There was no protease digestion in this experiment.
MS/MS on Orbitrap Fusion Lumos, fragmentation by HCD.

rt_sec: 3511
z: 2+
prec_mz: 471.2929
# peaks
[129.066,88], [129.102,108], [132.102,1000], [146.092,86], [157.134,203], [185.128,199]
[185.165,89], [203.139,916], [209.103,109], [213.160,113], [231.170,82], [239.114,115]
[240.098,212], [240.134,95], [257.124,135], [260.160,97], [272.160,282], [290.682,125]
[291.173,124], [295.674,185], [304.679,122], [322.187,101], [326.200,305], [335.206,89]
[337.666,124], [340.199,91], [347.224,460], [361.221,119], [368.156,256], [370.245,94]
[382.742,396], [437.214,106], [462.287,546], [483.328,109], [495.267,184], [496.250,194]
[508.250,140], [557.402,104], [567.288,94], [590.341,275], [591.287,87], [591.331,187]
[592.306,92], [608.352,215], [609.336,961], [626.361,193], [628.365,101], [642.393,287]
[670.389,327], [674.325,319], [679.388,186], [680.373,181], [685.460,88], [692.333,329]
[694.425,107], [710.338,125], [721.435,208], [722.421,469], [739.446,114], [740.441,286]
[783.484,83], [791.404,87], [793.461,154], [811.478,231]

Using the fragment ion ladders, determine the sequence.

At charge 2+, a precursor m/z of 471.2929 gives a neutral mass of 940.571 Da.

y series | from C-terminus | start H2O + H+ (19.018):
y1 132.102: +113.084 = L/I
y2 203.139: +71.037 = A
y? 557.402: +354.263 = a gap that this step does not resolve
y? 685.460: +128.058 = Q
Last y ion to whole peptide (MH+): 256.12 = maybe Q + Q

b-ion ladder, read starting at the N-terminus, from a single proton (1.007):
b2 257.124: +256.117 = maybe Q + Q
b? 626.361: +369.237 = a gap that this step does not resolve
b? 739.446: +113.085 = L/I
Beyond the last b ion, up to the whole peptide (MH+, less water): 184.12 = a gap, perhaps A + L/I

Given the precursor mass, the b ion at 626.361 and the y ion at 557.402 break bonds that are 241.18 apart: a gap, perhaps K + L/I

Together the steps give <gap 256.117>Q<gap 241.18>LAL, with each open stretch written as its mass. L stands for leucine or isoleucine, which have the same mass.

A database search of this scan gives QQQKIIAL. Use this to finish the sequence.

256.117 Da is QQ, whose residues add up to 256.117.
241.18 Da is KI, whose residues add up to 241.179.
Peptide mass: 940.571 Da (calculated).

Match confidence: confident, 99%
Fragment matches:
132.10	y1
185.13	y2-H2O
203.14	y2
239.11	b2-H2O
240.10	b2-NH3
257.12	b2
304.68	b5-H2O^2+
361.22	b6-H2O^2+
368.16	b3-NH3
370.25	QKI internal
462.29	p-H2O^2+
483.33	QKII internal
495.27	b4-H2O
496.25	b4-NH3
557.40	y5
608.35	b5-H2O
609.34	b5-NH3
626.36	b5
685.46	y6
721.44	b6-H2O
722.42	b6-NH3
739.45	b6
793.46	b7-NH3